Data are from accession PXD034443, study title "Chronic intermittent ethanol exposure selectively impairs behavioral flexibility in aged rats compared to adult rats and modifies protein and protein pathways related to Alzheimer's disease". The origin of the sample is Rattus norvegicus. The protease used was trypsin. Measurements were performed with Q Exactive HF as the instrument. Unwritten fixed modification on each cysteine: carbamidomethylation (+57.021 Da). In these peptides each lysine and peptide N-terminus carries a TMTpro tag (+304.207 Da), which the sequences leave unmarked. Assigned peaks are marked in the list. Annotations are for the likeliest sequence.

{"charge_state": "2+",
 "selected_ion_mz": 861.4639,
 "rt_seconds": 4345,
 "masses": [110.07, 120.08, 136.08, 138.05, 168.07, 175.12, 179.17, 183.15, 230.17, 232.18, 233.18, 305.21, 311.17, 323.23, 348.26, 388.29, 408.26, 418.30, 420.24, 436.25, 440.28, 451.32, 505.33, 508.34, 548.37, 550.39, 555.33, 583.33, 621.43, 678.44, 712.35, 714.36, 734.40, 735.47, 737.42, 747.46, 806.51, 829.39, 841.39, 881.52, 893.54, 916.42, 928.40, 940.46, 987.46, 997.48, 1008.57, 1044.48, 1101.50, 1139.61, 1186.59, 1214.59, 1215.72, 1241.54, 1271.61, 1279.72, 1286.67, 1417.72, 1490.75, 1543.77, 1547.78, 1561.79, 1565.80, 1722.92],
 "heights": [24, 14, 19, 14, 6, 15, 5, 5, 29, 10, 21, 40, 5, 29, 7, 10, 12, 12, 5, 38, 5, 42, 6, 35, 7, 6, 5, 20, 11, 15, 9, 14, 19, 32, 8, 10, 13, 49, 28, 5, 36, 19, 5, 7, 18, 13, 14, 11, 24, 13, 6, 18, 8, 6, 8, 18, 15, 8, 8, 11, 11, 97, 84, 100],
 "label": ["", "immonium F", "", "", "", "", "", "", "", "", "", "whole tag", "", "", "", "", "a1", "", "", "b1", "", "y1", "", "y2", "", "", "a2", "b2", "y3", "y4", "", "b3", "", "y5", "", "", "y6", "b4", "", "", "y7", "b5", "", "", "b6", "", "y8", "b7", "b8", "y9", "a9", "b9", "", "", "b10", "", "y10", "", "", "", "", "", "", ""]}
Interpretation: MFMDSAGGLGK
Estimated confidence: 0.99
Modifications: only the fixed ones
Chemical formula: C63[13C]14H126N14[15N]4O21S2
Precursor mass error: -0.3 ppm
Bond coverage: 10 of 10
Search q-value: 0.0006
Protein's organism: Rattus norvegicus
Measured neutral mass: 1720.913 Da
Termini: one end was not made by the enzyme
Residues whose order the peaks leave open: none